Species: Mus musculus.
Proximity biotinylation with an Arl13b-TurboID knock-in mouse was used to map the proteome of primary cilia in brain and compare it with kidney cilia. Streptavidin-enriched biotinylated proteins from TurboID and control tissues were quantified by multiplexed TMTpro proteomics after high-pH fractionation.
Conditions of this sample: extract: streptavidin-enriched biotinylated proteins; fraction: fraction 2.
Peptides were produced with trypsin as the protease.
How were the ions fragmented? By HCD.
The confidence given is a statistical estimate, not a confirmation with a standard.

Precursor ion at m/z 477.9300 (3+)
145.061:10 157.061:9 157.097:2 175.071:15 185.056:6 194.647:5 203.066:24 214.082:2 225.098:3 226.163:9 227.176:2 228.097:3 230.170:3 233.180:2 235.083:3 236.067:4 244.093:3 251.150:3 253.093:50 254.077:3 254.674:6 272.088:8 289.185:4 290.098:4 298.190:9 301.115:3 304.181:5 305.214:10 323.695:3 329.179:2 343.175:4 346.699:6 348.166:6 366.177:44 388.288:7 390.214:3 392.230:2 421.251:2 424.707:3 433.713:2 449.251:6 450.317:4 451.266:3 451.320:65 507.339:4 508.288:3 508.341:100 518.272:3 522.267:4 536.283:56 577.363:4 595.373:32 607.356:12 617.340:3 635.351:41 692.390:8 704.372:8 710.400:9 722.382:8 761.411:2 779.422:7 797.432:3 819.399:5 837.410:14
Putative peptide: DHLLGVSDSGK(tmtpro)
Estimated confidence: confident, 99%
Precursor mass error: -0.6 ppm
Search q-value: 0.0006
Neutral mass: 1430.768 Da
Order taken from the database: D1-H2, L4-G5
Peak assignments:
145.061 10 SG internal
157.061 9 unknown
157.097 2 GV internal
175.071 15 SD-28 internal
185.056 6 SD-18 internal
194.647 5 unknown
203.066 24 SD internal
214.082 2 unknown
225.098 3 a2
226.163 9 y1^2+
227.176 2 LL internal
228.097 3 unknown
230.170 3 unknown
233.180 2 unknown
235.083 3 b2-18
236.067 4 unknown
244.093 3 unknown
251.150 3 HL internal
253.093 50 b2
254.077 3 unknown
254.674 6 y2^2+
272.088 8 SDS-18 internal
289.185 4 y3-18^2+
290.098 4 SDS internal
298.190 9 y3^2+
301.115 3 unknown
304.181 5 unknown
305.214 10 intact tag
323.695 3 unknown
329.179 2 unknown
343.175 4 unknown
346.699 6 y4-18^2+
348.166 6 b3-18
366.177 44 b3
388.288 7 unknown
390.214 3 y5-18^2+
392.230 2 unknown
421.251 2 unknown
424.707 3 unknown
433.713 2 unknown
449.251 6 unknown
450.317 4 unknown
451.266 3 unknown
451.320 65 y1
507.339 4 unknown
508.288 3 a5
508.341 100 y2
518.272 3 b5-18
522.267 4 unknown
536.283 56 b5
577.363 4 y3-18
595.373 32 y3
607.356 12 a6
617.340 3 b6-18
635.351 41 b6
692.390 8 y4-18
704.372 8 b7-18
710.400 9 y4
722.382 8 b7
761.411 2 unknown
779.422 7 y5-18
797.432 3 y5
819.399 5 b8-18
837.410 14 b8